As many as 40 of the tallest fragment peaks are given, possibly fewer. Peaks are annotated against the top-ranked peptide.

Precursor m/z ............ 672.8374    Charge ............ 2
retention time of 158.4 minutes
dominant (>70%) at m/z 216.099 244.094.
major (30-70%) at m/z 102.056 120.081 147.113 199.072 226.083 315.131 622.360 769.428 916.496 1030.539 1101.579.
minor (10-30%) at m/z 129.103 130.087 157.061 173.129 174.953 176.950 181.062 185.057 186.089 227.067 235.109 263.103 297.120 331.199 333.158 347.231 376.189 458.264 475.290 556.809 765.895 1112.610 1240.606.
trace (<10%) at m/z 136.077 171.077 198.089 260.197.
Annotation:
  147.11 y1
  260.20 y2
  347.23 y3
  475.29 y4
  622.36 y5
  769.43 y6
  916.50 y7
  1030.54 y8
  1101.58 y9
  244.09 b2
  315.13 b3
  129.10 y1-H2O
  130.09 y1-NH3
  458.26 y4-NH3
  226.08 b2-H2O
  227.07 b2-NH3
  297.12 b3-H2O
  216.10 a2
  186.09 internal-AN
  333.16 internal-ANF
  102.06 imm. E
  120.08 imm. F
Candidate: NEANFFFQSLK
Confidence: secure, 99%
Mods: none | Formula: C63H89N15O18 | Precursor mass error: +6.9 ppm | From protein: Immunoglobulin superfamily member 1 (IGSF1, Q8N6C5) | Residues: 277-287 | Precursor neutral mass: 1343.660 Da

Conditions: Sample species: Homo sapiens. Conditions of this sample: method: Q Exactive, LC-MS/MS. Enzymatic digestion was performed using trypsin. Spectra were acquired by HCD fragmentation.